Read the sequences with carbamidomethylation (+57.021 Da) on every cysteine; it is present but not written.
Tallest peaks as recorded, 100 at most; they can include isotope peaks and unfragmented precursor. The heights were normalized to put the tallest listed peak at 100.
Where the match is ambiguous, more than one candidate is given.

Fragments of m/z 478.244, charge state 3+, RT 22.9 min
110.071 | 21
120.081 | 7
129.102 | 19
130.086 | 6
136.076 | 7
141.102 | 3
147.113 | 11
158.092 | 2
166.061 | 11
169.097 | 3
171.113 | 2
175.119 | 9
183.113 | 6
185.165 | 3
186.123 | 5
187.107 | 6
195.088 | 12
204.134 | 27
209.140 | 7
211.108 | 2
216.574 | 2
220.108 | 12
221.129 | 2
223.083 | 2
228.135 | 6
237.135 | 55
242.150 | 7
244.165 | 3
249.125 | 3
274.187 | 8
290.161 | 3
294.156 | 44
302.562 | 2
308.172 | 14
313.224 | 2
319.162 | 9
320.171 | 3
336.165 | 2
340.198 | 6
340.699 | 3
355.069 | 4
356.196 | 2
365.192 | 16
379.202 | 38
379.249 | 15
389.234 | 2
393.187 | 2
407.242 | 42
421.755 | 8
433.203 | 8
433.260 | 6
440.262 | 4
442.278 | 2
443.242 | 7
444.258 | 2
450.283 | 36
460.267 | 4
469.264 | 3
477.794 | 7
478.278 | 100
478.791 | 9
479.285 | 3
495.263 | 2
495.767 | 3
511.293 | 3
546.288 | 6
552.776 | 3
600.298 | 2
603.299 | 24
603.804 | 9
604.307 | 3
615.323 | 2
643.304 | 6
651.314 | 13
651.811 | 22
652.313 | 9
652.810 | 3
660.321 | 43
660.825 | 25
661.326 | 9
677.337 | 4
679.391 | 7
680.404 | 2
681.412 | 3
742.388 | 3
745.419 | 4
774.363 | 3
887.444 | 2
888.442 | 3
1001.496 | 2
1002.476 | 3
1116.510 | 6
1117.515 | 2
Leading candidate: INTDRGVMLNDGK, almost certain
Modified residues: none
Elemental formula: C58H101N19O21S
Calculated mass: 1431.7140 Da
Intensity explained: 31%
Bond coverage: 10 of 12
Measured neutral mass: 1431.710 Da
Peak labels:
- 147.113: y1
- 204.134: y2
- 319.162: y3
- 433.203: y4
- 546.288: y5
- 677.337: y6
- 495.263: y9++
- 552.776: y10++
- 603.299: y11++
- 660.321: y12++
- 228.135: b2
- 887.444: b8
- 129.102: y1-H2O
- 130.086: y1-NH3
- 186.123: y2-H2O
- 187.107: y2-NH3
- 651.314: y12-H2O++
- 651.811: y12-NH3++
- 211.108: b2-NH3
- 495.767: y9++ isotope
- 603.804: y11++ isotope
- 604.307: y11++ 2nd isotope
- 652.313: y12-NH3++ isotope
- 652.810: y12-NH3++ 2nd isotope
- 660.825: y12++ isotope
- 661.326: y12++ 2nd isotope

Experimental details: Protein digestion was performed with trypsin. MS used: Q Exactive HF.